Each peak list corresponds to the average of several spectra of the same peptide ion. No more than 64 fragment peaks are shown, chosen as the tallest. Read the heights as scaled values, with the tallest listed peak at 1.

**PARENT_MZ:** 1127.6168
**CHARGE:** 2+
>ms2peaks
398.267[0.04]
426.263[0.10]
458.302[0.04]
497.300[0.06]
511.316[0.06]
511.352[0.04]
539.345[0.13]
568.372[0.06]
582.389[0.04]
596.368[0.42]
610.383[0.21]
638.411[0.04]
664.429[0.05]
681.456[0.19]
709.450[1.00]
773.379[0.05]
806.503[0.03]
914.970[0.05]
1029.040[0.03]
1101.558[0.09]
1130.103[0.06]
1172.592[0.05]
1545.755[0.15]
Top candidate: VVAGVLGIPFEAPSC(+57.02)EAVLGLR 90%
Mods: carbamidomethylation on C15; Molecular formula: C102H168N26O29S; Bonds covered: 8 of 21; Order not fixed by the main ion series: V1-V5, F10-E11, P13-V18, L19-R22
Explained peaks:
b8: 709.450
b7: 596.368
a8: 681.456
y14: 1545.755
b6: 539.345
b5: 426.263
y10: 1101.558
a7: 568.372
y14 2+: 773.379
y11: 1172.592
y17 2+: 914.970
a5: 398.267
y4: 458.302
a6: 511.352
b9: 806.503

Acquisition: The origin of the sample is Zea mays. Fragment ions were generated by CID.